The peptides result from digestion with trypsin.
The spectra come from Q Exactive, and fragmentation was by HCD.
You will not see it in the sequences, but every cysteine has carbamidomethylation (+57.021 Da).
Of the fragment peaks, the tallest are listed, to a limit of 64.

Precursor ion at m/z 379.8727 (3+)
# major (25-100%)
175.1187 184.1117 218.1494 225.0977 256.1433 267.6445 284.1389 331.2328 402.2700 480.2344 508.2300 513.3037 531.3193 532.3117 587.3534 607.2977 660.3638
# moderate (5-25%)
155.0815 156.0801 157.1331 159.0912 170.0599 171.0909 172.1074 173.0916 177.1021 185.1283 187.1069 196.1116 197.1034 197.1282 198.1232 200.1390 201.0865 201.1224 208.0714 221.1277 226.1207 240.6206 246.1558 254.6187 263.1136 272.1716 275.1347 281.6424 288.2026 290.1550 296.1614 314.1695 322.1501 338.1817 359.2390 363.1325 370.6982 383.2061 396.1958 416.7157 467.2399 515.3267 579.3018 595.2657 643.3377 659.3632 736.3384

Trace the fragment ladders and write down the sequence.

The precursor has m/z 379.8727 and charge 3+, which gives a neutral mass of 1136.596 Da.

Stepping through the y ions from the C-terminus, beginning from water plus a proton (19.018):
y2 218.1494: +199.1316 = perhaps A + K (order unknown)
y3 331.2328: +113.0834 = L/I
y4 402.2700: +71.0372 = A
Step from the last y ion to MH+: 735.33 = a stretch that the mass alone does not identify

b ladder, read from the N-terminal end, beginning with a proton (1.007):
b2 225.0977: +224.0904 = perhaps H + S (order unknown)
b3 322.1501: +97.0524 = P
b4 508.2300: +186.0799 = W
b5 607.2977: +99.0677 = V
b6 736.3384: +129.0407 = E

Sequence with mass gaps: (224.0904 Da)PWVEAL(199.1316 Da). L = Leu or Ile.

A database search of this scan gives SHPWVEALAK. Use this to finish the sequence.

The gap of 224.0904 is SH, calculated 224.091.
The gap of 199.1316 is AK, calculated 199.132.
Total: 1136.598 Da calculated, 1136.596 Da from the precursor.

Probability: 99%
Fragment annotation:
159.0912,immonium W
197.1034,a2
200.1390,y2-H2O
201.1224,y2-NH3
218.1494,y2
225.0977,b2
254.6187,b4^2
296.1614,internal-EAL-H2O
314.1695,internal-EAL
322.1501,b3
331.2328,y3
383.2061,internal-PWV
402.2700,y4
480.2344,a4
508.2300,b4
513.3037,y5-H2O
579.3018,a5
607.2977,b5
736.3384,b6